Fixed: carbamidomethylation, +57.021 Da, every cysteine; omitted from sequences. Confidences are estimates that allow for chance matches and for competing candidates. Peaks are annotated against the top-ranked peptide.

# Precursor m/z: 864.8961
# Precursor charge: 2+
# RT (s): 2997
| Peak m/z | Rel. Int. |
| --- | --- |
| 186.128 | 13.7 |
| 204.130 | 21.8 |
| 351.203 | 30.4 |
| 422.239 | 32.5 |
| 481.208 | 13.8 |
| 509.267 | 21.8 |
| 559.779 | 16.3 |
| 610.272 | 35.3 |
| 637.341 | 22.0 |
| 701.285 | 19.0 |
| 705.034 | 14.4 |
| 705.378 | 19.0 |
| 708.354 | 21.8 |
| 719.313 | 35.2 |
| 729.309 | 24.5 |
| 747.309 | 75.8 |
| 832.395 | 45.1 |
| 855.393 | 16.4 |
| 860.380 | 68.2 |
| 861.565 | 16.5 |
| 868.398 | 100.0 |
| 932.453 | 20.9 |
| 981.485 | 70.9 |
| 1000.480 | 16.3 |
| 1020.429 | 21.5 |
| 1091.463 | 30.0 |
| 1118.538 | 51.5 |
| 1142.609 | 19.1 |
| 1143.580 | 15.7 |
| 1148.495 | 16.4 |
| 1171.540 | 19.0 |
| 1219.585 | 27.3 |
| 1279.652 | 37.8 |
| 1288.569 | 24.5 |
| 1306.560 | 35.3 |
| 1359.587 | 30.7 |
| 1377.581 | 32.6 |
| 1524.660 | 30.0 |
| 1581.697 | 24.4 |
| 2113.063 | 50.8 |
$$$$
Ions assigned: {"204.130": "y2 +GK", "351.203": "y3 +F", "422.239": "y4 +A", "509.267": "y5 +S", "637.341": "y7 +GA", "708.354": "y8 +A", "868.398": "y9 +C", "981.485": "y10 +I", "1118.538": "y11 +H", "559.779": "y11++", "1219.585": "y12 +T"}
First choice: [-17.0265]-QFNHTHICAGASAFGK [99%]
Modifications: cyclisation to pyroglutamate on the N-terminus
Precursor mass error: -3.6 ppm
Backbone bonds with an ion: 10 of 15
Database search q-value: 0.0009
Precursor neutral mass: 1727.778 Da
Stretches of unproven order: Q1-H4, G10-A11, G15-K16

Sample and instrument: Protease: trypsin.